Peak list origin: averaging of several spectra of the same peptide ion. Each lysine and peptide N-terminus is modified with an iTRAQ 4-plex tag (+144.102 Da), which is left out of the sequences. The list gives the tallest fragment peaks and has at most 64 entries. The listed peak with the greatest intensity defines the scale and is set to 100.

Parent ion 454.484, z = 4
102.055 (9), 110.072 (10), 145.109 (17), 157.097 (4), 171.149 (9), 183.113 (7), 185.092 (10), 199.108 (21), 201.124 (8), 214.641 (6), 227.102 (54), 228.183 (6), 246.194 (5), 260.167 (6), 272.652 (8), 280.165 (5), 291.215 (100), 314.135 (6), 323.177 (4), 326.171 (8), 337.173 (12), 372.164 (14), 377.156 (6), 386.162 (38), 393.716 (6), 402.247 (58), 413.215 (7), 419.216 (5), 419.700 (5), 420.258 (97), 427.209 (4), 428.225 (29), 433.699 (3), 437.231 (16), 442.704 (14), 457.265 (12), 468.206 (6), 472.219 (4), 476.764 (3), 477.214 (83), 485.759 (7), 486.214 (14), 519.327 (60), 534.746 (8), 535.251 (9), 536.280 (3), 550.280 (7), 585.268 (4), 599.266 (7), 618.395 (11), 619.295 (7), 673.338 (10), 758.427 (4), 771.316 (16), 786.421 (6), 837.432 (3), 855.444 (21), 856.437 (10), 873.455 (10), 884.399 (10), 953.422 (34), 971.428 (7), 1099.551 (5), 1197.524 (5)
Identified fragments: 291.215 = y1, 420.258 = y2, 477.214 = b7-18^2+, 519.327 = y3, 402.247 = y2-18, 227.102 = int PE, 386.162 = b5^2+, 953.422 = b7-18, 199.108 = int PE-28, 145.109 = cleaved tag, 771.316 = b5, 437.231 = b7-98^2+, 442.704 = b6^2+, 457.265 = b3-98, 337.173 = b5-98^2+, 618.395 = y4, 873.455 = b7-98, 185.092 = int SP, 673.338 = b5-98, 884.399 = b6, 102.055 = imm E, 535.251 = b8^2+ isotope, 534.746 = b8^2+, 272.652 = b4-98^2+, 201.124 = int LS, 326.171 = int PEV, 550.280 = b9-98^2+, 183.113 = int LS-18, 485.759 = b8-98^2+, 599.266 = b9^2+, 971.428 = b7, 786.421 = b6-98, 314.135 = int SPE, 260.167 = y3^2+, 377.156 = b5-18^2+, 393.716 = b6-98^2+, 1099.551 = b9-98, 1197.524 = b9, 157.097 = int SP-28, 433.699 = b6-18^2+
Candidate sequences: {"RSS[+79.9663]SELSPEVVEK": 0.40, "RS[+79.9663]SSELSPEVVEK": 0.40, "RSSS[+79.9663]ELSPEVVEK": 0.20}
The fragments leave the site open.
Protein match: Serine/arginine repetitive matrix protein 2 (Srrm2, Q8BTI8)
Taxon: Mus musculus

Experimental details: Sampled organism(s): Mus musculus. Which fragmentation method? HCD.